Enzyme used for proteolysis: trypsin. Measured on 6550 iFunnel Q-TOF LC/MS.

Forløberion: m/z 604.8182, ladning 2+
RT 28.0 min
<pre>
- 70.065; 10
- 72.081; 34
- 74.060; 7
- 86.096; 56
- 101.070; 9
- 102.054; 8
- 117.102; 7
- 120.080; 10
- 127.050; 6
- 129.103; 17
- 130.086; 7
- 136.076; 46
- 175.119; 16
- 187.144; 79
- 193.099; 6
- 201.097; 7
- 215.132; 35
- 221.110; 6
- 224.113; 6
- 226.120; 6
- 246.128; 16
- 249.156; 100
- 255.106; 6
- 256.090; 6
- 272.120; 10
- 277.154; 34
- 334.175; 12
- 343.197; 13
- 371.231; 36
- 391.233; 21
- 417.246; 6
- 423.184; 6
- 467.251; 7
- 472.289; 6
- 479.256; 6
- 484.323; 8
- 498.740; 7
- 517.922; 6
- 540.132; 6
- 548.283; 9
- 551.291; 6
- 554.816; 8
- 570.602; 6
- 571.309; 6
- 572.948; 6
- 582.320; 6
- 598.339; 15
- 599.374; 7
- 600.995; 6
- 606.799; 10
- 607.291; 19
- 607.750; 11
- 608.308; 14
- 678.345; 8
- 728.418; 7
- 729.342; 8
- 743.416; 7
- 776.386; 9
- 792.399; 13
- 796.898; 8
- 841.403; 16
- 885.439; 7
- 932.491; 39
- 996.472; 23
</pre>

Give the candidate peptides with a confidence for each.
LYGYNNLPVR
Probability correct: 98%

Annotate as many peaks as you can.
a2 = 249.156, imm. L/I = 86.096, imm. Y = 136.076, y8 = 932.491, b2 = 277.154, imm. V = 72.081, y1 = 175.119, b3 = 334.175, imm. P = 70.065, y9^2 = 548.283, y4 = 484.323

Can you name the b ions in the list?
b2 and b3.

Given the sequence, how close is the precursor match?
Using the theoretical m/z of 604.8248, one obtains an error of -10.8 ppm.